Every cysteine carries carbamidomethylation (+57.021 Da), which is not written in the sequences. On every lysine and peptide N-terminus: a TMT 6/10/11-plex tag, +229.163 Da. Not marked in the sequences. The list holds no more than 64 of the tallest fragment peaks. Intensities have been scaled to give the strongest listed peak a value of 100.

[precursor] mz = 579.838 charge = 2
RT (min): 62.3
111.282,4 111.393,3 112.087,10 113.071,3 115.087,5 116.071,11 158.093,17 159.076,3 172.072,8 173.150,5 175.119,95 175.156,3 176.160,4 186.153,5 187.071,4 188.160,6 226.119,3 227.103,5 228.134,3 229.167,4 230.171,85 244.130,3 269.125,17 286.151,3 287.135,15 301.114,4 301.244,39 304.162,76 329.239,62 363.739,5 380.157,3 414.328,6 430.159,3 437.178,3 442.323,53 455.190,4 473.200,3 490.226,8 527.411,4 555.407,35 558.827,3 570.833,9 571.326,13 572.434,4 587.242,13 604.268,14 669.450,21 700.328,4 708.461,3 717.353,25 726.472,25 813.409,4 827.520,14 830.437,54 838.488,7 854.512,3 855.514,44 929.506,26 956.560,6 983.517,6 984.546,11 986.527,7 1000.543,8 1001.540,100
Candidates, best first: {"VILNGEER": "near certain"}
Modifications: only the fixed ones; Calculated mass: 1157.6607 Da; Cleavages seen: 7 of 7; Protein: Dihydroxy-acid dehydratase (ilvD, Q31QL1); Protein positions: 153-160; Measured neutral mass: 1157.661 Da; Order not shown by the fragments: none
What each peak is: 175.119 is y1 +R, 304.162 is y2 +E, 490.226 is y4 +GE, 604.268 is y5 +N, 717.353 is y6 +L, 830.437 is y7 +I, 329.239 is b1 +V, 442.323 is b2 +I, 555.407 is b3 +L, 669.450 is b4 +N, 726.472 is b5 +G, 855.514 is b6 +E, 158.093 is y1-NH3, 286.151 is y2-H2O, 287.135 is y2-NH3, 473.200 is y4-NH3, 587.242 is y5-NH3, 700.328 is y6-NH3, 813.409 is y7-NH3, 708.461 is b5-H2O, 838.488 is b6-NH3, 301.244 is a1, 414.328 is a2, 527.411 is a3, 827.520 is a6, 570.833 is prec-H2O^2, 571.326 is prec-NH3^2, 159.076 is int GE-CO, 172.072 is int NG, 187.071 is int GE, 228.134 is int LN, 301.114 is int NGE, 430.159 is int NGEE, 112.087 is R-NH3 immonium, 230.171 is whole tag

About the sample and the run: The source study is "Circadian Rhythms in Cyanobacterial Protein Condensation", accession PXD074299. The biological material was derived from Synechococcus elongatus PCC 7942 = FACHB-805. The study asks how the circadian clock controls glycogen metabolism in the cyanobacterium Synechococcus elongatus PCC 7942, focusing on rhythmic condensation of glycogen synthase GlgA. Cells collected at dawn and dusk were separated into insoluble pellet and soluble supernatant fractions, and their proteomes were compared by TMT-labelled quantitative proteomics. Experimental condition: strain: PCC 7942; time: dawn; extract: insoluble pellet fraction. Enzyme used for proteolysis: trypsin. Note that the data were acquired on Orbitrap Fusion Lumos with HCD fragmentation.